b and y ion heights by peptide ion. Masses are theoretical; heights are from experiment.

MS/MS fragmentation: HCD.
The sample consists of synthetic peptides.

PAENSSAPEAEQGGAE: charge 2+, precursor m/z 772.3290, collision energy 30
148.0604 | 53% (y(1))
169.0972 | 13% (b(2))
219.0975 | 40% (y(2))
276.1190 | 11% (y(3))
298.1397 | 61% (b(3))
333.1405 | 29% (y(4))
412.1827 | 35% (b(4))
461.1991 | 35% (y(5))
499.2147 | 27% (b(5))
586.2467 | 17% (b(6))
590.2416 | 7% (y(6))
657.2839 | 80% (b(7))
661.2787 | 11% (y(7))
754.3366 | 8% (b(8))
883.3792 | 25% (b(9))
887.3741 | 100% (y(9))
954.4163 | 24% (b(10))
958.4113 | 9% (y(10))
1083.4589 | 20% (b(11))
1211.5175 | 9% (b(12))

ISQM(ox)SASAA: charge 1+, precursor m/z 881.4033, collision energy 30
201.1234 | 18% (b(2))
329.1819 | 88% (b(3))
406.1932 | 12% (y(5))
476.2173 | 100% (b(4))
553.2286 | 45% (y(6))
563.2494 | 37% (b(5))
634.2865 | 54% (b(6))
681.2872 | 20% (y(7))
721.3185 | 23% (b(7))
792.3557 | 16% (b(8))

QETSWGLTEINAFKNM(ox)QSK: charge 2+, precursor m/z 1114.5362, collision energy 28
147.1128 | 4% (y(1))
234.1448 | 11% (y(2))
258.1085 | 33% (b(2))
359.1561 | 22% (b(3))
362.2034 | 11% (y(3))
446.1881 | 22% (b(4))
509.2388 | 26% (y(4))
623.2817 | 56% (y(5))
632.2675 | 11% (b(5))
689.2889 | 7% (b(6))
713.8534 | 7% (y(12)(2+))
751.3767 | 48% (y(6))
798.9061 | 22% (y(14)(2+))
802.3730 | 22% (b(7))
891.9458 | 44% (y(15)(2+))
898.4451 | 56% (y(7))
935.4618 | 56% (y(16)(2+))
969.4822 | 37% (y(8))
985.9857 | 96% (y(17)(2+))
1032.4633 | 33% (b(9))
1041.4835 | 11% (b(18)(2+))
1050.5070 | 33% (y(18)(2+))
1083.5251 | 100% (y(9))
1145.5474 | 19% (b(10))
1196.6093 | 70% (y(10))
1325.6519 | 48% (y(11))
1426.6995 | 74% (y(12))
1539.7836 | 7% (y(13))
1596.8051 | 52% (y(14))

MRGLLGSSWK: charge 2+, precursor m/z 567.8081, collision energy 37
147.1128 | 97% (y(1))
288.1489 | 7% (b(2))
314.6836 | 2% (b(6)(2+))
333.1921 | 35% (y(2))
345.1703 | 4% (b(3))
420.2242 | 11% (y(3))
458.2544 | 13% (b(4))
494.7553 | 2% (b(9)(2+))
502.2878 | 3% (y(9)(2+))
507.2562 | 6% (y(4))
564.2776 | 14% (y(5))
571.3384 | 21% (b(5))
628.3599 | 19% (b(6))
677.3617 | 9% (y(6))
715.3920 | 30% (b(7))
802.4240 | 100% (b(8))
847.4672 | 13% (y(8))
988.5033 | 23% (b(9))

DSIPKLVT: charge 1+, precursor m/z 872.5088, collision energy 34
203.0663 | 6% (b(2))
219.1339 | 1% (y(2))
316.1503 | 9% (b(3))
332.2180 | 3% (y(3))
413.2031 | 5% (b(4))
460.3130 | 11% (y(4))
541.2980 | 7% (b(5))
557.3657 | 100% (y(5))
654.3821 | 54% (b(6))
670.4498 | 2% (y(6))
753.4505 | 21% (b(7))
757.4818 | 1% (y(7))

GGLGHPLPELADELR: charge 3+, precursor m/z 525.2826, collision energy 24
115.0502 | 2% (b(2))
175.1190 | 2% (y(1))
228.1343 | 2% (b(3))
288.2030 | 10% (y(2))
302.1585 | 10% (y(5)(2+))
316.6794 | 3% (b(7)(2+))
358.7005 | 14% (y(6)(2+))
365.2057 | 15% (b(8)(2+))
417.2456 | 14% (y(3))
422.2146 | 6% (b(5))
429.7271 | 29% (b(9)(2+))
471.7482 | 30% (y(8)(2+))
486.2691 | 35% (b(10)(2+))
519.2674 | 5% (b(6))
521.7877 | 13% (b(11)(2+))
532.2725 | 68% (y(4))
576.8166 | 1% (y(10)(2+))
579.3011 | 3% (b(12)(2+))
603.3097 | 100% (y(5))
632.3515 | 34% (b(7))
673.8568 | 7% (y(12)(2+))
716.3937 | 33% (y(6))
730.3988 | 4% (y(13)(2+))
845.4363 | 7% (y(7))
858.4468 | 56% (b(9))
942.4891 | 4% (y(8))
971.5309 | 12% (b(10))
1152.6259 | 2% (y(10))

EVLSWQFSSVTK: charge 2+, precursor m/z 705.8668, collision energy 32
147.1128 | 11% (y(1))
229.1183 | 100% (b(2))
248.1605 | 32% (y(2))
342.2024 | 14% (b(3))
347.2289 | 11% (y(3))
429.2344 | 7% (b(4))
434.2609 | 23% (y(4))
491.7533 | 8% (y(8)(2+))
521.2930 | 47% (y(5))
668.3614 | 85% (y(6))
796.4199 | 76% (y(7))
982.4993 | 59% (y(8))
1069.5312 | 97% (y(9))
1182.6154 | 44% (y(10))

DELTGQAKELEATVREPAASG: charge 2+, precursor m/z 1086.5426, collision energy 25
245.0768 | 10% (b(2))
358.1609 | 22% (b(3))
402.1983 | 33% (y(5))
459.2086 | 22% (b(4))
531.2409 | 11% (y(6))
644.2886 | 12% (b(6))
687.3420 | 32% (y(7))
715.3257 | 38% (b(7))
786.4105 | 19% (y(8))
821.4258 | 12% (b(15)(2+))
828.9312 | 16% (y(16)(2+))
843.4207 | 11% (b(8))
857.4420 | 34% (y(17)(2+))
885.9471 | 26% (b(16)(2+))
887.4581 | 21% (y(9))
907.9658 | 54% (y(18)(2+))
934.4734 | 8% (b(17)(2+))
958.4952 | 49% (y(10))
964.5078 | 81% (y(19)(2+))
969.9920 | 31% (b(18)(2+))
972.4633 | 30% (b(9))
1005.5106 | 62% (b(19)(2+))
1029.0291 | 100% (y(20)(2+))
1049.0266 | 52% (b(20)(2+))
1200.6219 | 37% (y(12))
1214.5900 | 20% (b(11))
1329.6644 | 26% (y(13))
1457.7594 | 19% (y(14))

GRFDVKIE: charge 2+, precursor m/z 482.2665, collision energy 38
148.0604 | 13% (y(1))
214.1299 | 6% (b(2))
261.1445 | 11% (y(2))
408.7400 | 9% (b(7)(2+))
476.2252 | 100% (b(4))
575.2936 | 35% (b(5))
703.3886 | 59% (b(6))